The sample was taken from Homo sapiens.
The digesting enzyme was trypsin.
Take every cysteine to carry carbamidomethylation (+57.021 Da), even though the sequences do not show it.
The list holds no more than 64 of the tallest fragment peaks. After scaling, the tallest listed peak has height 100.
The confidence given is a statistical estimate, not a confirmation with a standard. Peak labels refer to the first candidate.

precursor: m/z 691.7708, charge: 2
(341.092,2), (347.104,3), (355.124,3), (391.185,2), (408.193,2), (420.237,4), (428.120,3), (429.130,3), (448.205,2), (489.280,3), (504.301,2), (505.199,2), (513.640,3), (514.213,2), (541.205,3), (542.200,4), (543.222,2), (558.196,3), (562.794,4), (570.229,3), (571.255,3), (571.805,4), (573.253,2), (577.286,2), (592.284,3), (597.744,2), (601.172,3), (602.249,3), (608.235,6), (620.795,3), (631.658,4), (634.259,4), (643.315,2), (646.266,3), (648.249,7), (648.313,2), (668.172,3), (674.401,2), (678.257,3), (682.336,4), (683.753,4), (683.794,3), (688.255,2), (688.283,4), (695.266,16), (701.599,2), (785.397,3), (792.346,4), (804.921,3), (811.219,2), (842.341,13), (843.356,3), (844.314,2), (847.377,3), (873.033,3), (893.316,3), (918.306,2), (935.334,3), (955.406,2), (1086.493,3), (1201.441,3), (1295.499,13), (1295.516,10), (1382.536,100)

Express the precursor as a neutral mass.
1381.527 Da [(m/z − 1.00728) × 2].

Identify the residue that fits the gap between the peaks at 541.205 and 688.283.
With a residue mass of 147.068, phenylalanine (F) matches the gap of 147.078.

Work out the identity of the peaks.
mz,ion
391.185,y3
448.205,y4
608.235,y5
695.266,y6
842.341,y7
955.406,y8
1295.499,y10
648.249,y10++
428.120,b3
541.205,b4
688.283,b5
935.334,b7
1382.536,p
347.104,internal CGE

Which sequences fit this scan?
{"SPY[+79.9663]LFSCGEDK": "99%"}

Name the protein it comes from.
Pleiotropic regulator 1 (PLRG1, O43660), residues 258 to 268.